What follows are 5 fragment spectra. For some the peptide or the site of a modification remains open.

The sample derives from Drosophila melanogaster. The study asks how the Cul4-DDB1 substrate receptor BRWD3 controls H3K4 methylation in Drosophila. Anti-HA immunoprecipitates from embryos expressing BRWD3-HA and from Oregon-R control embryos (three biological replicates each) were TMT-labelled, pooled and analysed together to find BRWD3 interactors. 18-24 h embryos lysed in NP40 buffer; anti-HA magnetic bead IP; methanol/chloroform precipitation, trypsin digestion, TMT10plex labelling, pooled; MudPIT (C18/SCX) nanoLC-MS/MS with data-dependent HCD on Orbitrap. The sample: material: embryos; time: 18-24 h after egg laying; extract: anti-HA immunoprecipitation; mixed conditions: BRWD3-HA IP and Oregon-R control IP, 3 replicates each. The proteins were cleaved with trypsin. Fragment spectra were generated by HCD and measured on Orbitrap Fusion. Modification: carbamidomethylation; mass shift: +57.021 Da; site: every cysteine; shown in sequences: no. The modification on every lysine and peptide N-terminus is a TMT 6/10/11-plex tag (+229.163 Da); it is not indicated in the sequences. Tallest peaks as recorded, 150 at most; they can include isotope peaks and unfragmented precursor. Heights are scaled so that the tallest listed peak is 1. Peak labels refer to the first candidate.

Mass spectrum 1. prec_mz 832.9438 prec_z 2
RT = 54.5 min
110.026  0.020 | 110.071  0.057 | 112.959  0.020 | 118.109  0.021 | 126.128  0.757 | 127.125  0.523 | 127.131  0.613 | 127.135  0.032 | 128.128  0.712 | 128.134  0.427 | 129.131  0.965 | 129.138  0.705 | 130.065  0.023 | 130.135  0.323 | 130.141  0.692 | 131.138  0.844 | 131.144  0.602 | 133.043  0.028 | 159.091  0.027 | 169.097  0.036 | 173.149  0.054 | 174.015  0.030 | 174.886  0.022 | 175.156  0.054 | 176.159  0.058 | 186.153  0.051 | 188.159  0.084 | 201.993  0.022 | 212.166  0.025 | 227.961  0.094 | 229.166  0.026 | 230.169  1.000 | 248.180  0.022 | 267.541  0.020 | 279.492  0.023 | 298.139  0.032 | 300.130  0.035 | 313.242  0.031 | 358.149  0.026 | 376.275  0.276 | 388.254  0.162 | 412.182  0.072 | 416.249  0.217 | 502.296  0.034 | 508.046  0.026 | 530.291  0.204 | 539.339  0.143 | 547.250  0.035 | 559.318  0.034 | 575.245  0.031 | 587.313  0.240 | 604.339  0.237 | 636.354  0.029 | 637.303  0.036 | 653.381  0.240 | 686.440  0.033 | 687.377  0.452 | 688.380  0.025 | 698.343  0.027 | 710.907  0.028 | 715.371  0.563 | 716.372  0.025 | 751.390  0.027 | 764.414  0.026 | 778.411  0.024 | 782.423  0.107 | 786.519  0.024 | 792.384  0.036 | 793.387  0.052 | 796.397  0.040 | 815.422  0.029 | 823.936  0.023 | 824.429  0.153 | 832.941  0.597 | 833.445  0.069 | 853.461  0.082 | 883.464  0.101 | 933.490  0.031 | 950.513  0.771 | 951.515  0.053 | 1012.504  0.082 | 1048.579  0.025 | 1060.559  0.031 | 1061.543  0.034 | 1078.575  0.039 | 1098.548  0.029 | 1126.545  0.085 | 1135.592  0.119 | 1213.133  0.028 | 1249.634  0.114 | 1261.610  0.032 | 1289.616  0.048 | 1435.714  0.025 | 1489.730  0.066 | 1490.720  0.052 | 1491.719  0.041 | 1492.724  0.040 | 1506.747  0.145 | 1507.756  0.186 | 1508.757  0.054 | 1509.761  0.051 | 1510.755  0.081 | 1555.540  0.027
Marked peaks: y(1) at 376.28, y(2) at 539.34, y(3) at 653.38, y(4) at 782.42, y(5) at 853.46, y(6) at 950.51, y(7) at 1078.58, y(8) at 1135.59, y(9) at 1249.63, b(1) at 416.25, b(2) at 530.29, b(3) at 587.31, b(4) at 715.37, b(6) at 883.46, b(7) at 1012.50, b(8) at 1126.55, b(9) at 1289.62, y(3)-NH3 at 636.35, y(4)-H2O at 764.41, y(6)-NH3 at 933.49, y(7)-H2O at 1060.56, y(7)-NH3 at 1061.54, b(4)-NH3 at 698.34, a(1) at 388.25, a(2) at 502.30, a(3) at 559.32, a(4) at 687.38, a(8) at 1098.55, a(9) at 1261.61, precursor-H2O^2 at 823.94, precursor-NH3^2 at 824.43, precursor^2 at 832.94, internal PA at 169.10, internal PAE at 298.14, internal NGQ at 300.13, internal PAEN at 412.18, internal PAENY at 575.25, W immonium at 159.09, tag ion at 230.17, reporter at 126.13, reporter at 127.13, reporter at 127.13, reporter at 127.14, reporter at 128.13, reporter at 128.13, reporter at 129.13, reporter at 129.14, reporter at 130.14, reporter at 130.14, reporter at 131.14, reporter at 131.14, a(4) iso1 at 688.38, b(4) iso1 at 716.37, precursor^2 iso1 at 833.45, y(6) iso1 at 951.52
Hits: {"WNGQPAENYK": "99%"}
Share of listed intensity explained: 86% | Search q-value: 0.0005 | Neutral mass: 1663.873 Da

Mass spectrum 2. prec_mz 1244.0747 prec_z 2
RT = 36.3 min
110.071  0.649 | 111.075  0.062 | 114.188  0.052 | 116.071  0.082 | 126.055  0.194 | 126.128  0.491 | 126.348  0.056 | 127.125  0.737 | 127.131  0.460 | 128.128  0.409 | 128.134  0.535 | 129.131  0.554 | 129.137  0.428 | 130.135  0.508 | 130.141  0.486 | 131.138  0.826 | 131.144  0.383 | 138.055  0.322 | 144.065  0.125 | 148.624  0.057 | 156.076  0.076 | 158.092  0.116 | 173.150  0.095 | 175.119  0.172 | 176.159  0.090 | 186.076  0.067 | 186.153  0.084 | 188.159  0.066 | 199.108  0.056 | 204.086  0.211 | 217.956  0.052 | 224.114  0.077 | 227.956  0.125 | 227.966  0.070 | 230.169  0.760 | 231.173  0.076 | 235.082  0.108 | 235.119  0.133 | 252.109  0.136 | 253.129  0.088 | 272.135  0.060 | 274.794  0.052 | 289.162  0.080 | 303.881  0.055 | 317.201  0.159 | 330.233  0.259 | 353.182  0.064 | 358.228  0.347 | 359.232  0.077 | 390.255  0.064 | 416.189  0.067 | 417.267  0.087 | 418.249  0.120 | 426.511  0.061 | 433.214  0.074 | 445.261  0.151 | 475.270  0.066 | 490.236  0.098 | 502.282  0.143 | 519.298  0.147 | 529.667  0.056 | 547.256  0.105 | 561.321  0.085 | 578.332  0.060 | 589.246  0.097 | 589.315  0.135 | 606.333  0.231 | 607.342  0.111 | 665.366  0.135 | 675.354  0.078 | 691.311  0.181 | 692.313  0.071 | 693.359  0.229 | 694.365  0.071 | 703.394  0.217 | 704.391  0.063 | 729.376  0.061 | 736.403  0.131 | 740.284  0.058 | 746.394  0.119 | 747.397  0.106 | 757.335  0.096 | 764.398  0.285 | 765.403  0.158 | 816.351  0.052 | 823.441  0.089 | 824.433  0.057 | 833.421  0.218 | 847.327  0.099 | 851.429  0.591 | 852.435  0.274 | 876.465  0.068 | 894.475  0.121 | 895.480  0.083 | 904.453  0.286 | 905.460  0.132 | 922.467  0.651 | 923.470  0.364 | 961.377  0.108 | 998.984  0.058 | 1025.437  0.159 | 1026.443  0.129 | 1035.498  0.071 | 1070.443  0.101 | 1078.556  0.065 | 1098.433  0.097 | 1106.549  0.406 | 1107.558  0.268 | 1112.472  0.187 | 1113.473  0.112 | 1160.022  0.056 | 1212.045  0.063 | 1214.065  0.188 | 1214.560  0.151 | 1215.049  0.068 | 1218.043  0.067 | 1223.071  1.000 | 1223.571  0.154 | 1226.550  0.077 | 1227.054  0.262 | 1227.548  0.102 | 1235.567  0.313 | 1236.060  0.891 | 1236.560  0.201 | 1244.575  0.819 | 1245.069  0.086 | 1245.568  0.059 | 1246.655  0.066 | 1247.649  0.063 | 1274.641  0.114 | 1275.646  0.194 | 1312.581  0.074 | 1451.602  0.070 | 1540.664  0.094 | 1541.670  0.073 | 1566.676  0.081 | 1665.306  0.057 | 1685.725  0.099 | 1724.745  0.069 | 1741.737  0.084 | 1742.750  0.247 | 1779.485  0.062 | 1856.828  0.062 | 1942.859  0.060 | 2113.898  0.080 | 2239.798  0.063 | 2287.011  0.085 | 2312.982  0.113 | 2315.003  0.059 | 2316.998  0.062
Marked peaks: y(1) at 116.07, y(2) at 253.13, y(6) at 740.28, b(1) at 317.20, b(2) at 418.25, b(3) at 519.30, b(4) at 606.33, b(5) at 693.36, b(6) at 764.40, b(7) at 851.43, b(8) at 922.47, b(10) at 1106.55, b(12) at 1274.64, y(2)-H2O at 235.12, y(10)-H2O at 1098.43, b(5)-H2O at 675.35, b(6)-H2O at 746.39, b(7)-H2O at 833.42, b(8)-H2O at 904.45, a(2) at 390.26, a(4) at 578.33, a(5) at 665.37, a(6) at 736.40, a(8) at 894.48, a(10) at 1078.56, precursor-NH3^2 at 1235.57, internal AP[+15.9949]AP at 353.18, internal PTSSTD at 589.25, H immonium at 110.07, tag ion at 230.17, reporter at 126.13, reporter at 127.13, reporter at 127.13, reporter at 128.13, reporter at 128.13, reporter at 129.13, reporter at 129.14, reporter at 130.14, reporter at 130.14, reporter at 131.14, reporter at 131.14, H immonium iso1 at 111.08, tag ion iso1 at 231.17, b(4) iso1 at 607.34, b(5) iso1 at 694.37, b(6)-H2O iso1 at 747.40, b(6) iso1 at 765.40, b(7) iso1 at 852.44, a(8) iso1 at 895.48, b(8)-H2O iso1 at 905.46, b(8) iso1 at 923.47, b(10) iso1 at 1107.56, precursor-NH3^2 iso1 at 1236.06, precursor-NH3^2 iso2 at 1236.56
Hits: {"STTSSASAP[+15.9949]APAPTSSTDEENHP": "75%"}
Neutral mass: 2486.135 Da

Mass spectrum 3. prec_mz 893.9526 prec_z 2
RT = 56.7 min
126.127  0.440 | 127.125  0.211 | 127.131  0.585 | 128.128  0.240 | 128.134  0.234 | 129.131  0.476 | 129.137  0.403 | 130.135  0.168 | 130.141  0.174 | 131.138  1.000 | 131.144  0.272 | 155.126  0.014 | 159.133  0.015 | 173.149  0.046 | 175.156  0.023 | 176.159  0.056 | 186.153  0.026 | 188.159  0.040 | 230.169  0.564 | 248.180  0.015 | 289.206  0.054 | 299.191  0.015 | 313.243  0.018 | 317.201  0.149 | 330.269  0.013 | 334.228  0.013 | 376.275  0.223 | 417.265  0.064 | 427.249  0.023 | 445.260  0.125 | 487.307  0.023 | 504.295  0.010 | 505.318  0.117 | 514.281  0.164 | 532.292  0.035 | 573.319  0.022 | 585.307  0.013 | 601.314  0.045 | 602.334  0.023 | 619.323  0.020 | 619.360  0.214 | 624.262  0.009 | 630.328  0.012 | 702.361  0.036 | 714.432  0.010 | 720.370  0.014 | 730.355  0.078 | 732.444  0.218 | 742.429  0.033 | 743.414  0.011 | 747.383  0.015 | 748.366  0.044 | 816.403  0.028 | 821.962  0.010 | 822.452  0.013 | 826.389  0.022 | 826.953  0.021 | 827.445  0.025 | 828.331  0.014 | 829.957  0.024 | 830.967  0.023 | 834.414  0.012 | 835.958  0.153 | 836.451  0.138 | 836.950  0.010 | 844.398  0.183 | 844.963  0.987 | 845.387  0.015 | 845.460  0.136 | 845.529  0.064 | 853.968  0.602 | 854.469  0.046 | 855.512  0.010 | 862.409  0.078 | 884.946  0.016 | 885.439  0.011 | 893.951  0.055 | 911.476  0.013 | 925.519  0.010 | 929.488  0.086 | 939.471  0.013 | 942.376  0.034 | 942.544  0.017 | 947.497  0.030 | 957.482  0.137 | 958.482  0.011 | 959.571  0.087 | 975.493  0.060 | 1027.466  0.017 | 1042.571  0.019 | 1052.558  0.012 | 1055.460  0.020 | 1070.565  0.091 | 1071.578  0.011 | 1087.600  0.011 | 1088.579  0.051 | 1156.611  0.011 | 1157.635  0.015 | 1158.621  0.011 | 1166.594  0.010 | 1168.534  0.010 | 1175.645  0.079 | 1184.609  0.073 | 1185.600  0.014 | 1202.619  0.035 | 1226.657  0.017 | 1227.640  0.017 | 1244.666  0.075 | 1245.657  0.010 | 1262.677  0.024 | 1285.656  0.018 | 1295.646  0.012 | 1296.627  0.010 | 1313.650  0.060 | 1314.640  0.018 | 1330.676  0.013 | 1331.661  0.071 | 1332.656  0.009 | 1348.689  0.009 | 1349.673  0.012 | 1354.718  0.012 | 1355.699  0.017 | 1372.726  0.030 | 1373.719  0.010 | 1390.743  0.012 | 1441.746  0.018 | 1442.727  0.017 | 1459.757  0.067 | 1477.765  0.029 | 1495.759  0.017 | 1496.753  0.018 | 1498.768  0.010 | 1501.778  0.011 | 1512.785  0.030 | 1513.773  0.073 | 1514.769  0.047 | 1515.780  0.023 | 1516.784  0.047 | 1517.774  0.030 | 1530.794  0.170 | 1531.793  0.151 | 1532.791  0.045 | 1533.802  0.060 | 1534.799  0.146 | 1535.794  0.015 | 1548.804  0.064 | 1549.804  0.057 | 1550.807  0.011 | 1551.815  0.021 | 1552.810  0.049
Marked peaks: y(1) at 376.28, y(2) at 505.32, y(3) at 619.36, y(4) at 732.44, y(5) at 845.53, y(6) at 959.57, y(8) at 1175.65, b(1) at 317.20, b(2) at 445.26, b(5) at 828.33, b(6) at 942.38, b(7) at 1055.46, b(8) at 1168.53, y(2)-H2O at 487.31, y(3)-NH3 at 602.33, y(4)-H2O at 714.43, y(6)-NH3 at 942.54, y(8)-H2O at 1157.64, y(8)-NH3 at 1158.62, y(9)-H3PO4 at 1244.67, y(10)-H3PO4 at 1372.73, b(2)-H2O at 427.25, b(3)-H3PO4 at 514.28, b(4)-H3PO4 at 601.31, b(5)-H3PO4 at 730.36, b(6)-H3PO4 at 844.40, b(7)-H3PO4 at 957.48, b(8)-H3PO4 at 1070.57, b(9)-H3PO4 at 1184.61, b(10)-H3PO4 at 1313.65, a(1) at 289.21, a(2) at 417.27, a(7) at 1027.47, precursor-H3PO4^2 at 844.96, precursor-H2O^2 at 884.95, precursor^2 at 893.95, tag ion at 230.17, reporter at 126.13, reporter at 127.13, reporter at 127.13, reporter at 128.13, reporter at 128.13, reporter at 129.13, reporter at 129.14, reporter at 130.14, reporter at 130.14, reporter at 131.14, reporter at 131.14, precursor-H3PO4^2 iso1 at 845.46, b(7)-H3PO4 iso1 at 958.48, y(10)-H3PO4 iso1 at 1373.72
Hits: {"SQS[+79.9663]SENILNEK": "70%", "SQSS[+79.9663]ENILNEK": "25%"}
The peaks do not settle the modification site.
Neutral mass: 1785.891 Da

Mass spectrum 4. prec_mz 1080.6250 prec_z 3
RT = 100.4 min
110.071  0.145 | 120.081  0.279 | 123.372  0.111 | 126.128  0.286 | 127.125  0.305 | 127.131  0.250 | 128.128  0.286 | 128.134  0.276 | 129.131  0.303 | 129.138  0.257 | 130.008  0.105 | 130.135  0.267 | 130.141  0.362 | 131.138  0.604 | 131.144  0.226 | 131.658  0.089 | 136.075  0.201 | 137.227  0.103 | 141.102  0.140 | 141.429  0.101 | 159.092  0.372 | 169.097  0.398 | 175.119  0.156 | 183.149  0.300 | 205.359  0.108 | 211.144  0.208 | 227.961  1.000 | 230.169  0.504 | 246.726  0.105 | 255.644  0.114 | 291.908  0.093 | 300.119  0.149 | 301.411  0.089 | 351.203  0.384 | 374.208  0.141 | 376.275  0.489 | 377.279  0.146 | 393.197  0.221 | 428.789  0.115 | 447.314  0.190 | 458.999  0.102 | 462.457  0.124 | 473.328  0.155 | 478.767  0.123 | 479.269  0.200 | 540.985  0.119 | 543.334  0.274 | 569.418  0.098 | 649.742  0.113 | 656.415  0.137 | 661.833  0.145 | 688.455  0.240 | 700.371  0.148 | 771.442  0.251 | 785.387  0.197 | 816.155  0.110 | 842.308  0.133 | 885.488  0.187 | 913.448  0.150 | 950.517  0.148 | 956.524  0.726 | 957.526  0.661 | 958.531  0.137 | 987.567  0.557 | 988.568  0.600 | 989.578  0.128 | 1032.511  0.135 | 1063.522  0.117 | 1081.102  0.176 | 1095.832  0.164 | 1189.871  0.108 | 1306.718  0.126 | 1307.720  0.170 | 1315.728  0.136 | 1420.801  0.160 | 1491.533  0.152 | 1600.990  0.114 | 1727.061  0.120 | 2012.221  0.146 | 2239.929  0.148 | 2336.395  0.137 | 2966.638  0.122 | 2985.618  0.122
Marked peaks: y(1) at 376.28, y(2) at 447.31, y(4) at 688.46, y(7) at 987.57, y(10) at 1315.73, b(3) at 543.33, b(4) at 656.42, b(5) at 771.44, b(6) at 885.49, b(7) at 956.52, b(11)-H2O at 1306.72, b(12)-NH3 at 1420.80, internal PSD at 300.12, internal PIY at 374.21, Y immonium at 136.08, tag ion at 230.17, reporter at 126.13, reporter at 127.13, reporter at 127.13, reporter at 128.13, reporter at 128.13, reporter at 129.13, reporter at 129.14, reporter at 130.14, reporter at 130.14, reporter at 131.14, reporter at 131.14, y(1) iso1 at 377.28, b(7) iso1 at 957.53, b(7) iso2 at 958.53, y(7) iso1 at 988.57, y(7) iso2 at 989.58, b(11)-H2O iso1 at 1307.72
Hits: {"LAEIDNAPALSILPIYSQLPSDLQAK with an M+1 precursor": "90%"}
Share of listed intensity explained: 53% | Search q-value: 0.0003 | Neutral mass: 3238.853 Da (M+1 peak)

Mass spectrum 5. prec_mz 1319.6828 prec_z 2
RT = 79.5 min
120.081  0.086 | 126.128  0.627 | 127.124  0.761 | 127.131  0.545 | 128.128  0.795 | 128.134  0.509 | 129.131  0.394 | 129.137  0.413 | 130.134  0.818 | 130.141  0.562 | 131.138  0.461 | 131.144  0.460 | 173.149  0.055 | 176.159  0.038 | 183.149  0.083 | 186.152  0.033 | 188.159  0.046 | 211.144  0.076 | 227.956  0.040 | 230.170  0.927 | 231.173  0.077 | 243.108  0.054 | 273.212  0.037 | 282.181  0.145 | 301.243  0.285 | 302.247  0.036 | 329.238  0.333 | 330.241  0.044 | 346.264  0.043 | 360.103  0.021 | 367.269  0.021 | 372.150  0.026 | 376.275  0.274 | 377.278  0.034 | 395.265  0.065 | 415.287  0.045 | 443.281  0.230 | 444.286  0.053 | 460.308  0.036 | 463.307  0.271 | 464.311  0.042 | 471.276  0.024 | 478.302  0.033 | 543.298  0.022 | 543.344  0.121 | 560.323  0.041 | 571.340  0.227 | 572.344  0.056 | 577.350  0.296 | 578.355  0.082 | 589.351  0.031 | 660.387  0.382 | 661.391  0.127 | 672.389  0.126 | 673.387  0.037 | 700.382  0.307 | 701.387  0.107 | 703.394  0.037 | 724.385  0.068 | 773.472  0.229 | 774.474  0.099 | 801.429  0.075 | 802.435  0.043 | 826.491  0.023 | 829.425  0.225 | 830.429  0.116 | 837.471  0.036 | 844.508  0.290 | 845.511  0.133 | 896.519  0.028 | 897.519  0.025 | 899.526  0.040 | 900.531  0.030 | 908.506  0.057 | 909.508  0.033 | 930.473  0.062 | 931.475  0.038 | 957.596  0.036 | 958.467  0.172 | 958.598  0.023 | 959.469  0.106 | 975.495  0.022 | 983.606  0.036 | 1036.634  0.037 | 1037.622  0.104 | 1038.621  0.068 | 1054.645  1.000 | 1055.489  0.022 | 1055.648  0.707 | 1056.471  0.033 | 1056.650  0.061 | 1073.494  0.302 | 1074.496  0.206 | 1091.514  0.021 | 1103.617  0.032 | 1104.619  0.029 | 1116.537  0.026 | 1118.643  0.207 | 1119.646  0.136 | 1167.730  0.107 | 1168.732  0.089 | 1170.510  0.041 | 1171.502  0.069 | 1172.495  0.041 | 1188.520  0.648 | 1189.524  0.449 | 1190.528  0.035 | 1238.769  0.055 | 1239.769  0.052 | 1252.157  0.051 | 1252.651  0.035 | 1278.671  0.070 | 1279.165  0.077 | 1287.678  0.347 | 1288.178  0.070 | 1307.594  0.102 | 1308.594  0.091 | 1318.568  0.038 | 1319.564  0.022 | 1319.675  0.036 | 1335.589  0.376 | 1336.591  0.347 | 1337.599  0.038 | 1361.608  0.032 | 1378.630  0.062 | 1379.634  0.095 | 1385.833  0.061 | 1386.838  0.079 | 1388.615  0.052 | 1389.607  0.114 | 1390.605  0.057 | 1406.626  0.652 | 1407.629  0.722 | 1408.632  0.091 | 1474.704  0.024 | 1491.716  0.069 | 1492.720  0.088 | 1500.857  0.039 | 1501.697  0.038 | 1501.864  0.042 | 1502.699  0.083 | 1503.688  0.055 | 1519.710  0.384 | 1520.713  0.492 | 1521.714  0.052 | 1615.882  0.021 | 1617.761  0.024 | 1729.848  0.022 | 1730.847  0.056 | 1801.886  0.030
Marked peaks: y(1) at 376.28, y(2) at 463.31, y(3) at 577.35, y(4) at 724.39, y(5) at 837.47, y(6) at 908.51, y(8) at 1118.64, b(1) at 329.24, b(2) at 443.28, b(3) at 571.34, b(4) at 700.38, b(5) at 829.43, b(6) at 958.47, b(7) at 1073.49, b(8) at 1188.52, b(9) at 1335.59, b(10) at 1406.63, b(11) at 1519.71, b(13) at 1729.85, y(3)-NH3 at 560.32, y(4)-CH4SO at 660.39, y(5)-CH4SO at 773.47, y(6)-CH4SO at 844.51, y(7)-CH4SO at 957.60, y(8)-CH4SO at 1054.65, y(9)-CH4SO at 1167.73, y(10)-CH4SO at 1238.77, y(11)-CH4SO at 1385.83, y(12)-CH4SO at 1500.86, y(13)-CH4SO at 1615.88, b(7)-H2O at 1055.49, b(7)-NH3 at 1056.47, b(8)-H2O at 1170.51, b(8)-NH3 at 1171.50, b(10)-H2O at 1388.62, b(10)-NH3 at 1389.61, b(11)-H2O at 1501.70, a(1) at 301.24, a(2) at 415.29, a(3) at 543.34, a(4) at 672.39, a(5) at 801.43, a(6) at 930.47, a(9) at 1307.59, a(10) at 1378.63, a(11) at 1491.72, internal IP-CO at 183.15, internal IP at 211.14, internal NQ at 243.11, internal AIP at 282.18, internal EDD at 360.10, internal NQE at 372.15, internal AIPI at 395.27, F immonium at 120.08, tag ion at 230.17, reporter at 126.13, reporter at 127.12, reporter at 127.13, reporter at 128.13, reporter at 128.13, reporter at 129.13, reporter at 129.14, reporter at 130.13, reporter at 130.14, reporter at 131.14, reporter at 131.14, tag ion iso1 at 231.17, a(1) iso1 at 302.25, b(1) iso1 at 330.24, y(1) iso1 at 377.28, b(2) iso1 at 444.29, y(2) iso1 at 464.31, b(3) iso1 at 572.34, y(3) iso1 at 578.36, y(4)-CH4SO iso1 at 661.39, a(4) iso1 at 673.39, b(4) iso1 at 701.39, y(5)-CH4SO iso1 at 774.47, a(5) iso1 at 802.44, b(5) iso1 at 830.43, y(6)-CH4SO iso1 at 845.51, y(6) iso1 at 909.51, a(6) iso1 at 931.48, y(7)-CH4SO iso1 at 958.60, b(6) iso1 at 959.47, y(8)-CH4SO iso1 at 1055.65, y(8)-CH4SO iso2 at 1056.65, b(7) iso1 at 1074.50, y(8) iso1 at 1119.65, y(9)-CH4SO iso1 at 1168.73, b(8)-NH3 iso1 at 1172.50, b(8) iso1 at 1189.52, b(8) iso2 at 1190.53, y(10)-CH4SO iso1 at 1239.77, a(9) iso1 at 1308.59, b(9) iso1 at 1336.59, b(9) iso2 at 1337.60, a(10) iso1 at 1379.63, y(11)-CH4SO iso1 at 1386.84, b(10)-NH3 iso1 at 1390.61, b(10) iso1 at 1407.63, b(10) iso2 at 1408.63, a(11) iso1 at 1492.72, y(12)-CH4SO iso1 at 1501.86, b(11)-H2O iso1 at 1502.70, b(11) iso1 at 1520.71, b(11) iso2 at 1521.71, b(13) iso1 at 1730.85
Hits: {"VNQEEEDDFAIPIALM[+15.9949]NSK with an M+1 precursor": "99%"}
Share of listed intensity explained: 92% | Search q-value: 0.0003 | Neutral mass: 2637.351 Da (M+1 peak)